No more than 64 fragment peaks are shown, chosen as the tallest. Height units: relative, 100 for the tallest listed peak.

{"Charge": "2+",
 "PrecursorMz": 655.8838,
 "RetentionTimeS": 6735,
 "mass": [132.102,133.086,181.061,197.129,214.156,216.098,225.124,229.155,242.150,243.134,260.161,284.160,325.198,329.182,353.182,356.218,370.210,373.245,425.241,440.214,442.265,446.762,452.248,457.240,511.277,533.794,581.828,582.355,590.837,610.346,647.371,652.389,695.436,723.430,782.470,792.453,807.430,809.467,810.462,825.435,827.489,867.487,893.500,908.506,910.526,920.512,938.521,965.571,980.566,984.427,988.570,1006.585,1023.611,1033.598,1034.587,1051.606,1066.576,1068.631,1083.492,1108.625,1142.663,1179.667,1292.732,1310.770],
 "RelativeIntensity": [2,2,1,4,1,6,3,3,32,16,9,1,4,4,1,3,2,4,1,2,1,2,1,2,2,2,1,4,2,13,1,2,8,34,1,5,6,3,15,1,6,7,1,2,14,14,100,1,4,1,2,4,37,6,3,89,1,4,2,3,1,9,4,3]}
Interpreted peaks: 132.102 (y1) | 216.098 (int. SQ) | 242.150 (y2-H2O) | 243.134 (y2-NH3) | 260.161 (y2) | 325.198 (b3) | 329.182 (int. LSQ) | 356.218 (y3-NH3) | 370.210 (int. QLQ) | 373.245 (y3) | 442.265 (int. LSQL) | 457.240 (int. SQLQ) | 511.277 (b4) | 581.828 (b10-NH3++) | 582.355 (a5) | 610.346 (b5) | 647.371 (precursor-NH3++) | 652.389 (int. PRWVL) | 695.436 (a6) | 723.430 (b6) | 782.470 (a7) | 792.453 (b7-H2O) | 810.462 (b7) | 910.526 (a8) | 920.512 (b8-H2O) | 938.521 (b8) | 1023.611 (a9) | 1033.598 (b9-H2O) | 1034.587 (b9-NH3) | 1051.606 (b9) | 1142.663 (y9) | 1179.667 (b10)
Interpretation: APRWVLSQLQL
Match confidence: firm
Intensity explained: 84%
Backbone bonds with an ion: 9 of 10

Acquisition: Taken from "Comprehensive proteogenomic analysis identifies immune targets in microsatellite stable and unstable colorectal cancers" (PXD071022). Source species: Homo sapiens. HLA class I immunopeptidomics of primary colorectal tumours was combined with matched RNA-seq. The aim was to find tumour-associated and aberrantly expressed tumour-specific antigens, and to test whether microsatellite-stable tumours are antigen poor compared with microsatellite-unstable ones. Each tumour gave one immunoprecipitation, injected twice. Experimental condition: material: primary tumor tissue (colon); clinical group: colorectal adenocarcinoma; extract: HLA class I peptides (W6/32 immunoprecipitation). Digestion protocol: none (no protease). Run on Orbitrap Ascend.